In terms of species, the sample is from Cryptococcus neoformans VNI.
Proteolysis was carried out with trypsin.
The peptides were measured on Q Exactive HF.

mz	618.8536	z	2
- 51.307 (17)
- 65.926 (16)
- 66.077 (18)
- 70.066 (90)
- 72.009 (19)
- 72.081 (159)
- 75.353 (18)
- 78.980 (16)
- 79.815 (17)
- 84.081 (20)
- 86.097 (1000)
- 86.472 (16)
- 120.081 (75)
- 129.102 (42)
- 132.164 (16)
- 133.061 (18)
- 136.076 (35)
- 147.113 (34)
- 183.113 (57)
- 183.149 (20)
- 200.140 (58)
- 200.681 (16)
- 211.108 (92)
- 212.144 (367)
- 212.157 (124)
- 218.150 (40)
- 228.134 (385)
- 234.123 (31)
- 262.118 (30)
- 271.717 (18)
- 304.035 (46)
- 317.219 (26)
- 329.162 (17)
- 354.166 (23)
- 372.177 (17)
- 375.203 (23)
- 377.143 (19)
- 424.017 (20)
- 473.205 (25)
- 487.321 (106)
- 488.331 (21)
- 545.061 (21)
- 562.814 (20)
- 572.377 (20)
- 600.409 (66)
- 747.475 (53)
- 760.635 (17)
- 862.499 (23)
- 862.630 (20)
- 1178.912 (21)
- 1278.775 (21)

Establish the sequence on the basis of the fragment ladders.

Precursor m/z = 618.8536, charge = 2+, neutral mass = 1235.693 Da.

With water plus a proton (19.018) as the starting point, the y ladder from the C-terminus reads:
y1 147.113: +128.095 = K
y2 218.150: +71.037 = A
y3 317.219: +99.069 = V
y5 487.321: +170.102 = possibly A + V, or G + L/I
y6 600.409: +113.088 = L/I
y7 747.475: +147.066 = F
y8 862.499: +115.024 = D
From the final y ion to the whole peptide (MH+): 374.20 = an unassigned stretch

b ladder (N-terminus first), start = proton (1.007):
b2 228.134: +227.127 = possibly A + R, or L/I + N, or Q + V
b3 375.203: +147.069 = F

Result: [227.127 Da]FDFL[170.102 Da]VAK, incomplete where a mass is shown. I and L are not distinguished.

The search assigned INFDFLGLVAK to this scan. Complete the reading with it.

The gap of 227.127 is IN, calculated 227.127.
The gap of 170.102 is GL, calculated 170.106.
Whole peptide: calculated 1235.691 Da, measured 1235.693.

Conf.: confident
Identified fragments: 147.113 y1, 218.150 y2, 317.219 y3, 487.321 y5, 600.409 y6, 747.475 y7, 862.499 y8, 228.134 b2, 375.203 b3, 129.102 y1-H2O, 211.108 b2-NH3, 473.205 b4-NH3, 200.140 a2, 234.123 int(NF-CO), 262.118 int(NF), 377.143 int(NFD), 72.081 immonium V, 84.081 immonium K-NH3, 86.097 immonium L/I, 120.081 immonium F